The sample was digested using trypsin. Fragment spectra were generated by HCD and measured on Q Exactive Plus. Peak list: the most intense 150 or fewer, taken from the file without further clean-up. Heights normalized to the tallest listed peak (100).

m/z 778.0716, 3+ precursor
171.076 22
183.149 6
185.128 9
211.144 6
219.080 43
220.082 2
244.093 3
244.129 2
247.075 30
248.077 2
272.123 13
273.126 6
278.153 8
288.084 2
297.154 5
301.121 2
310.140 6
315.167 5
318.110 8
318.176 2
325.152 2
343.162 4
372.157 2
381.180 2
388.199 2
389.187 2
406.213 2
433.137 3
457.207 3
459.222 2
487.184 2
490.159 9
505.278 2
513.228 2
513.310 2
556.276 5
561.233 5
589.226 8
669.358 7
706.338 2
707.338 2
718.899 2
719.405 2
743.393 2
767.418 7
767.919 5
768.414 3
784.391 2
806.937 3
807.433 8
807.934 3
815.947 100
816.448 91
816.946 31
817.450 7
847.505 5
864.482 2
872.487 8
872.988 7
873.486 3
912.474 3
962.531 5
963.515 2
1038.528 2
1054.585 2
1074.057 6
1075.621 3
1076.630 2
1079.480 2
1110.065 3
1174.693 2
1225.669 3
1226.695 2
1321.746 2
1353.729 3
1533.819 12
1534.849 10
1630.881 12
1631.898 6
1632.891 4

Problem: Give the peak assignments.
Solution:
| m/z | ion |
|---|---|
| 278.153 | y2 |
| 406.213 | y3 |
| 505.278 | y4 |
| 719.405 | y6 |
| 847.505 | y7 |
| 962.531 | y8 |
| 1075.621 | y9 |
| 1174.693 | y10 |
| 1321.746 | y11 |
| 718.899 | y12++ |
| 1533.819 | y13 |
| 767.418 | y13++ |
| 1630.881 | y14 |
| 815.947 | y14++ |
| 872.487 | y15++ |
| 247.075 | b2 |
| 318.110 | b3 |
| 433.137 | b4 |
| 490.159 | b5 |
| 589.226 | b6 |
| 388.199 | y3-H2O |
| 389.187 | y3-NH3 |
| 806.937 | y14-H2O++ |
| 807.433 | y14-NH3++ |
| 219.080 | a2 |
| 561.233 | a6 |
| 183.149 | int IP-CO |
| 211.144 | int IP |
| 244.093 | int ADG |
| 244.129 | int DK |
| 272.123 | int DGV |
| 310.140 | int PPD |
| 343.162 | int ADGV |
| 457.207 | int PPDF |
| 459.222 | int PDFV |
| 556.276 | int PPDFV |
| 669.358 | int PPDFVI |
| 220.082 | a2 iso1 |
| 248.077 | b2 iso1 |
| 767.919 | y13++ iso1 |
| 768.414 | y13++ iso2 |
| 807.934 | y14-NH3++ iso1 |
| 816.448 | y14++ iso1 |
| 816.946 | y14++ iso2 |
| 817.450 | y14++ iso3 |
| 872.988 | y15++ iso1 |
| 873.486 | y15++ iso2 |
| 1076.630 | y9 iso1 |

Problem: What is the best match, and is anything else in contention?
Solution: DMADGVIPPDFVIDKTLVQMK
Probability correct: 0.99